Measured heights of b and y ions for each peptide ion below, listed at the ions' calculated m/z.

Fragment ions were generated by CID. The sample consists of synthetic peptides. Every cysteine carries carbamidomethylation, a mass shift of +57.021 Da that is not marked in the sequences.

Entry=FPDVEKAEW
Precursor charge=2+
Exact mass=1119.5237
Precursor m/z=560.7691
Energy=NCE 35
Product m/z  abundance    Annotation
205.097      8            y1
245.128      7            b2
360.155      6            b3
458.724      4            b8^2+
459.224      6            b4
487.235      100          y8^2+
533.272      6            y4
588.266      3            b5
662.314      15           y5
716.361      3            b6
761.383      9            y6
787.398      3            b7
876.410      28           y7
916.441      21           b8
973.463      6            y8
END

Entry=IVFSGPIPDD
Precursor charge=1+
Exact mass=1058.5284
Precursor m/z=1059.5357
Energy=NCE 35
Product m/z  abundance    Annotation
346.124      17           y3
504.282      5            b5
556.261      11           y5
601.334      8            b6
613.283      17           y6
700.315      26           y7
714.419      100          b7
811.471      5            b8
847.383      42           y8
926.498      23           b9
946.452      5            y9
END

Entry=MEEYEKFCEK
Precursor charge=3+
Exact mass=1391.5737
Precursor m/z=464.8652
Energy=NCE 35
Product m/z  abundance    Annotation
261.090      11           b2
356.178      2            y5^2+
390.133      2            b3
420.700      2            y6^2+
436.186      4            y3
502.231      14           y7^2+
559.220      2            b8^2+
566.753      86           y8^2+
583.254      6            y4
623.741      2            b9^2+
631.274      100          y9^2+
682.239      2            b5
711.349      2            y5
END

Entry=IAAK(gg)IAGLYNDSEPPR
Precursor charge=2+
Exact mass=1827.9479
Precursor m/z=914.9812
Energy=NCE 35
Product m/z  abundance    Annotation
272.172      2            y2
369.224      73           y3
426.769      1            b8^2+
498.267      42           y4
508.300      3            b9^2+
545.762      1            y9^2+
585.299      26           y5
611.388      47           b5
622.835      2            b11^2+
682.425      51           b6
700.326      12           y6
730.873      2            b13^2+
739.446      14           b7
779.399      2            b14^2+
787.402      16           y13^2+
814.369      35           y7
822.921      41           y14^2+
827.925      2            b15^2+
852.530      50           b8
858.439      33           y15^2+
977.432      77           y8
1015.594     19           b9
1090.516     18           y9
1129.636     8            b10
1147.538     97           y10
1218.575     100          y11
1244.663     14           b11
1331.659     51           y12
1460.738     56           b13
1557.791     2            b14
END

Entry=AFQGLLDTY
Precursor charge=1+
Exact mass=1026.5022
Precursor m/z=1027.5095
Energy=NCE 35
Product m/z  abundance    Annotation
347.171      2            b3
404.193      3            b4
511.240      1            y4
517.277      20           b5
630.361      38           b6
681.345      9            y6
745.388      34           b7
809.404      13           y7
846.436      100          b8
956.472      1            y8
END

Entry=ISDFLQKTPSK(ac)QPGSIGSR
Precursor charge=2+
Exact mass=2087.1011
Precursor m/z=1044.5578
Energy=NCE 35
Product m/z  abundance    Annotation
319.172      2            y3
432.257      2            y4
463.219      5            b4
519.289      1            y5
576.310      5            y6
673.363      34           y7
692.881      2            y13^2+
704.361      7            b6
756.910      3            y14^2+
785.417      2            b14^2+
801.421      9            y8
813.452      3            y15^2+
832.456      7            b7
886.986      28           y16^2+
933.504      32           b8
944.500      6            y17^2+
971.527      4            y9
988.016      3            y18^2+
1030.557     2            b9
1058.559     3            y10
1155.612     100          y11
1256.659     53           y12
1287.694     4            b11
1384.754     18           y13
1415.753     9            b12
1512.806     6            b13
1625.897     1            y15
1769.943     1            b16
END

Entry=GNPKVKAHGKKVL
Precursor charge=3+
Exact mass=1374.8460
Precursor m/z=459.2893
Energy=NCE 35
Product m/z  abundance    Annotation
172.072      11           b2
231.170      3            y2
341.224      11           y6^2+
359.265      8            y3
376.742      11           y7^2+
416.743      13           b8^2+
440.790      13           y8^2+
487.360      8            y4
490.324      32           y9^2+
496.288      3            b5
509.301      5            b10^2+
544.382      11           y5
554.372      16           y10^2+
573.349      21           b11^2+
602.898      100          y11^2+
622.883      34           b12^2+
624.383      13           b6
681.441      3            y6
695.420      3            b7
END

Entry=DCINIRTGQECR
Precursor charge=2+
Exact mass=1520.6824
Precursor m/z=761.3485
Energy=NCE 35
Product m/z  abundance    Annotation
276.065      2            b2
335.150      9            y2
510.256      2            y8^2+
567.278      1            y9^2+
616.276      2            b5
623.820      2            y10^2+
649.272      3            y5
703.835      100          y11^2+
750.320      5            y6
772.377      2            b6
1058.505     2            b9
1187.547     10           b10
1347.578     1            b11
END

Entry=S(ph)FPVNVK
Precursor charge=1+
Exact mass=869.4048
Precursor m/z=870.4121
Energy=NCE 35
Product m/z  abundance    Annotation
315.074      1            b2
360.224      8            y3
459.293      2            y4
511.195      1            b4
556.345      100          y5
625.238      1            b5
703.414      84           y6
724.307      14           b6
END

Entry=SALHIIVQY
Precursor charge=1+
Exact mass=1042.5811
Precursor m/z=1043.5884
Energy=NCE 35
Product m/z  abundance    Annotation
409.208      14           y3
522.303      55           b5
635.376      75           y5
734.456      100          b7
772.435      9            y6
862.515      88           b8
885.519      4            y7
END

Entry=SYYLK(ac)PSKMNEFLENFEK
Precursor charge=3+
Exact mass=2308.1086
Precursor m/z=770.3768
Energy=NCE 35
Product m/z  abundance    Annotation
251.103      5            b2
414.166      9            b3
423.224      2            y3
463.735      2            y7^2+
527.250      6            b4
528.256      2            y8^2+
537.267      7            y4
570.792      2            b9^2+
585.277      1            y9^2+
627.813      3            b10^2+
650.798      2            y10^2+
666.309      18           y5
692.334      16           b11^2+
697.356      22           b5
714.845      2            y11^2+
758.361      11           y12^2+
779.393      13           y6
794.408      6            b6
806.887      100          y13^2+
822.411      9            b13^2+
886.932      4            b14^2+
891.940      29           y14^2+
926.462      18           y7
943.953      1            b15^2+
948.482      29           y15^2+
1009.535     3            b8
1017.487     6            b16^2+
1030.014     98           y16^2+
1055.504     5            y8
1082.009     3            b17^2+
1140.576     2            b9
1169.547     3            y9
1383.661     1            b11
END

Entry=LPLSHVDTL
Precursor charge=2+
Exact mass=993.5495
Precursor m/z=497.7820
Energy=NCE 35
Product m/z  abundance    Annotation
211.144      8            b2
233.150      15           y2
324.228      3            b3
348.177      3            y3
381.711      10           b7^2+
392.714      4            y7^2+
411.260      2            b4
432.235      54           b8^2+
441.240      100          y8^2+
447.245      2            y4
548.319      8            b5
584.304      3            y5
647.388      17           b6
671.336      9            y6
762.414      25           b7
784.420      23           y7
863.462      20           b8
881.473      19           y8
END